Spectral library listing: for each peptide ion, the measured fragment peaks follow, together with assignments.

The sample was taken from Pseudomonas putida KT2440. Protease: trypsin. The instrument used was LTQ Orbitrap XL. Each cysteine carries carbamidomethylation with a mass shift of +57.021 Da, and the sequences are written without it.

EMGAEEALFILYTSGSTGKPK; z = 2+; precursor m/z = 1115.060
244.165/0.406 = y2,700.250/0.178 = b7-H2O,718.263/0.177 = b7,761.416/0.122 = y8,813.349/0.050 = b8-H2O,831.342/0.215 = b8,862.456/0.393 = y9,978.412/0.210 = b9
1025.527/0.769 = y10,1091.516/0.114 = b10,1106.549/0.103 = prec-NH3²⁺,1138.608/0.907 = y11,1251.694/0.716 = y12,1398.765/1.000 = y13,1511.845/0.408 = y14,1531.745/0.051
1582.872/0.217 = y15,1711.957/0.049 = y16
Match confidence: 99%